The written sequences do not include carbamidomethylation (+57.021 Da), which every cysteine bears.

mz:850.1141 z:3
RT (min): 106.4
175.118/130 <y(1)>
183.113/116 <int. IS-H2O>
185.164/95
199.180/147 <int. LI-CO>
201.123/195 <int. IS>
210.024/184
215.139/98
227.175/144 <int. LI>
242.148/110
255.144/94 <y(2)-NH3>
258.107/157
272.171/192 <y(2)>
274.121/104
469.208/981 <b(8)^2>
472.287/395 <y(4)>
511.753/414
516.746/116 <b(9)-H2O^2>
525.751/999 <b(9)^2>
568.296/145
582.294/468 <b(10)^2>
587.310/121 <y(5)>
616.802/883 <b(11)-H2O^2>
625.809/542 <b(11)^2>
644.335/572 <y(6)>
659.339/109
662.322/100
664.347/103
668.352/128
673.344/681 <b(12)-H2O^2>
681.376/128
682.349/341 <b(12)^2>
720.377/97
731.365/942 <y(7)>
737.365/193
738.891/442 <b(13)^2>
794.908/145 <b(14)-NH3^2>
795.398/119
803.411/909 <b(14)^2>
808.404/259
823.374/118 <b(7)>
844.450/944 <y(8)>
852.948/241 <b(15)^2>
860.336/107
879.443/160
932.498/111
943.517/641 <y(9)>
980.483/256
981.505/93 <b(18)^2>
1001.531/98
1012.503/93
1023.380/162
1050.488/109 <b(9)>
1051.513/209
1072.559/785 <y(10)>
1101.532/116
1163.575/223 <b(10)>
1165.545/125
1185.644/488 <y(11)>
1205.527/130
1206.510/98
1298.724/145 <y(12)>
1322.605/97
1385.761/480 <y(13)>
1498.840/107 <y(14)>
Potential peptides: {"EDLRDGHNLISLLEVLSGDSLPR": "99%"}
PTMs: none
Calculated monoisotopic mass: 2547.3293 Da
Matched intensity: 76%
Taxon: Homo sapiens
Observed mass: 2547.320 Da
Residues whose order the peaks leave open: E1-H7, S20-L21

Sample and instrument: The analysed material came from Homo sapiens. Fragmentation was done with HCD.